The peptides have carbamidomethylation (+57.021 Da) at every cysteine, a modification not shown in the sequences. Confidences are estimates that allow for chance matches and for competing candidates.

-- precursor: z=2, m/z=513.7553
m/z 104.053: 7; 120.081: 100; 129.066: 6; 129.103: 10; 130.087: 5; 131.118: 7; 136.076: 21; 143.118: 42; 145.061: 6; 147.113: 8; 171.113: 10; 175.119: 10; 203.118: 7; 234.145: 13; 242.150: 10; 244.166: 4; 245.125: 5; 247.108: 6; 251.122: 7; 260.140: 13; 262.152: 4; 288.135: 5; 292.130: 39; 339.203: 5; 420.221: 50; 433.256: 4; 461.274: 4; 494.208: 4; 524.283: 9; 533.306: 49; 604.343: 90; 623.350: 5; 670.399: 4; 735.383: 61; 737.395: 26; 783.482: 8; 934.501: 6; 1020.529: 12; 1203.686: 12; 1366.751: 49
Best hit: SGFMALGTSR
Confidence: confident, 99%
Mods: none
Elemental formula: C43H71N13O14S
Theoretical neutral mass: 1025.4964 Da
Matched intensity: 65%
Backbone bonds with an ion: 7 of 9
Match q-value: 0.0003
Precursor neutral mass: 1025.496 Da
Fragment annotation:
imm(F)	120.081
y6	604.343
y7	735.383
y4	420.221
y5	533.306
internal LG-CO	143.118
b3	292.130
internal LG	171.113
y1	175.119
internal ALG	242.150
imm(M)	104.053
b2	145.061
y2-NH3	245.125
y2	262.152
b5	494.208

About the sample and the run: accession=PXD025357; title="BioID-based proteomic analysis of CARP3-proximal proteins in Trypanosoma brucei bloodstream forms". Material from Trypanosoma brucei was analysed. The sample: material: cells; time: bloodstream form. Digested with trypsin. The instrument was Q Exactive. Multiply charged fragments may be listed at their singly charged m/z, since the data were charge-deconvoluted.